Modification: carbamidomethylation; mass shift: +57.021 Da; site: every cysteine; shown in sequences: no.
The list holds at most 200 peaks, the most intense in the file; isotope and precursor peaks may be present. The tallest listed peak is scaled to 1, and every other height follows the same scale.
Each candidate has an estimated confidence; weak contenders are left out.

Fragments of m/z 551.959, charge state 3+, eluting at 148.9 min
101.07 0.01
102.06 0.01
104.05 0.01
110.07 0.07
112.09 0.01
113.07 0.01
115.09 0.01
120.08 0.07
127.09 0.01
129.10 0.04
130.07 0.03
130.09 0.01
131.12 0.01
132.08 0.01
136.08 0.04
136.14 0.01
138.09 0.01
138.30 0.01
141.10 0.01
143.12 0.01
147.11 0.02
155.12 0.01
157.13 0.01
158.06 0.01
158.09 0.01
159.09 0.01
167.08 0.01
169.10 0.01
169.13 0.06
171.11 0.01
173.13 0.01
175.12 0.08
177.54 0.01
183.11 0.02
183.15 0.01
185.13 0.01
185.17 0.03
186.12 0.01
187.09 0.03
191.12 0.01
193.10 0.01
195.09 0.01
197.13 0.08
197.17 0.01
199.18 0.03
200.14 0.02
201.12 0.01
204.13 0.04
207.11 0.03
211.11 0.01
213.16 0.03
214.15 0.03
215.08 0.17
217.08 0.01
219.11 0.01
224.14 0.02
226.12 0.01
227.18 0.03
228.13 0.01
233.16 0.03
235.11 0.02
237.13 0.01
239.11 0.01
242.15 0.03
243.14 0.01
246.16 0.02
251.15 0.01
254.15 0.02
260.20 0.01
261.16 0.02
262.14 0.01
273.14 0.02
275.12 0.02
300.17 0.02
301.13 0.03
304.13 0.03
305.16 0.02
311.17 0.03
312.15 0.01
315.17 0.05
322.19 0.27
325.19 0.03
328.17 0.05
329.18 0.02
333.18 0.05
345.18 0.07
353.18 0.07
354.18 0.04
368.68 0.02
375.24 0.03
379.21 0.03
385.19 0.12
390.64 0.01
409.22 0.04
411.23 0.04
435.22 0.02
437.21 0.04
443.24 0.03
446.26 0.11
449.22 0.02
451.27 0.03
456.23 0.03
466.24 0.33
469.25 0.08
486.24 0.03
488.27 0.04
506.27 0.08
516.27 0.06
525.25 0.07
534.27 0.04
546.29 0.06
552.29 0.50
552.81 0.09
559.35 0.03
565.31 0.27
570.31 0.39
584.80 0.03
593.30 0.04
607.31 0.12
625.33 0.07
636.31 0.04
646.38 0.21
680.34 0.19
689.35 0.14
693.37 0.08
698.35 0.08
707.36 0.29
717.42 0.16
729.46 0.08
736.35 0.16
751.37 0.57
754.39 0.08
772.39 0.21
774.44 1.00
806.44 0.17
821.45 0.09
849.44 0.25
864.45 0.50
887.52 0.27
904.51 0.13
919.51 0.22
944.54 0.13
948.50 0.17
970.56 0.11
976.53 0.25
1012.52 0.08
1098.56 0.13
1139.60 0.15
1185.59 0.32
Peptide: QIQVSSFLADKDFR
Match probability: 99%
Molecular formula: C74H116N20O23 | Calculated mass: 1652.8522 Da | Bonds covered: 11 of 13 | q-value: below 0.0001 | Taxon: Toxoplasma gondii | Stretches of unproven order: Q1-I2, Q3-V4
Annotation: 101.07 = a1; 112.09 = immonium R-17; 120.08 = immonium F; 158.09 = y1-17; 175.12 = y1; 214.15 = a2; 219.11 = y3^2; 224.14 = b2-18; 242.15 = b2; 305.16 = y2-17; 315.17 = QVS internal; 322.19 = y2; 353.18 = b3-17; 437.21 = y3; 451.27 = b4-18; 506.27 = y8^2; 565.31 = y4; 593.30 = y10^2; 625.33 = b6-18; 680.34 = y5; 698.35 = y12-17^2; 751.37 = y6; 754.39 = y13-18^2; 772.39 = b7-18; 864.45 = y7; 1098.56 = y9; 1185.59 = y10

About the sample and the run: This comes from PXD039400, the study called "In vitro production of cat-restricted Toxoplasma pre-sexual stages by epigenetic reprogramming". The study's record names Homo sapiens and Toxoplasma gondii RH. Recorded for this sample: strain: RH AP2XII-1 mAID / AP2XI-2 mAID; material: infected human foreskin fibroblast cells; genotype: AP2XII-1 and AP2XI-2 conditional double knockdown (auxin-inducible degron); treatment: indole-3-acetic acid (AP2 depletion); time: 48 h; medium: DMEM with 10% fetal bovine serum. Digested with trypsin. Instrument = Q Exactive HF.